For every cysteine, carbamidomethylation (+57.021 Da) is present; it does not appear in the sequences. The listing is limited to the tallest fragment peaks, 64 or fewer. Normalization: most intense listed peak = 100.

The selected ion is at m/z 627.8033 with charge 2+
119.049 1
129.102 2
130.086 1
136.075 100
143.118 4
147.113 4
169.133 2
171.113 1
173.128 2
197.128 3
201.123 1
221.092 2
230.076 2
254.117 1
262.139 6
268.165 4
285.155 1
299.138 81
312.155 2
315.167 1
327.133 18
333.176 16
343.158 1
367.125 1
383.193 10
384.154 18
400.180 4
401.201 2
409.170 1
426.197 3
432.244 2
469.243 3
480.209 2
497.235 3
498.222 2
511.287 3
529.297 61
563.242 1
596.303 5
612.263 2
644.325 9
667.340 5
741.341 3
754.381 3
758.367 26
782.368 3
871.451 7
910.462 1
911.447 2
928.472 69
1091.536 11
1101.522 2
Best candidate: YYGINDPVADK, near certain, 99%
Formula: C57H83N13O19 | Precursor error: -0.6 ppm | Matched intensity: 93% | Bond coverage: 10 of 10 | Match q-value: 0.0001 | Observed mass: 1253.592 Da | Order not fixed by the main ion series: none
Interpreted peaks: 129.10 is y1-H2O, 130.09 is y1-NH3, 136.08 is imm. Y, 143.12 is internal-GI-CO, 147.11 is y1, 169.13 is internal-PV-CO, 171.11 is internal-GI, 197.13 is internal-PV, 221.09 is internal-YG, 230.08 is internal-ND, 262.14 is y2, 268.17 is internal-PVA, 285.16 is internal-GIN, 299.14 is a2, 312.16 is internal-DPV, 315.17 is y3-H2O, 327.13 is b2, 333.18 is y3, 343.16 is internal-IND, 383.19 is internal-DPVA, 384.15 is b3, 400.18 is internal-GIND, 426.20 is internal-NDPV, 432.24 is y4, 469.24 is a4, 497.24 is b4, 511.29 is y5-H2O, 529.30 is y5, 644.33 is y6, 741.34 is y7-NH3, 758.37 is y7, 871.45 is y8, 910.46 is y9-H2O, 911.45 is y9-NH3, 928.47 is y9, 1091.54 is y10

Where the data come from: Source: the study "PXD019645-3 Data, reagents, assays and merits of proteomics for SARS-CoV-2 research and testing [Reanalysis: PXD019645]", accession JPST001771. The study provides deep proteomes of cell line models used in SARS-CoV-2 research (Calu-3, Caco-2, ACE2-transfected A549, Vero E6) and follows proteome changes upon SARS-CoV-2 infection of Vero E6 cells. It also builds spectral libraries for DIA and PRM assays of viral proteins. Conditions of this sample: material: cells. Digestion protease: trypsin. The peptides were measured on Orbitrap Fusion Lumos.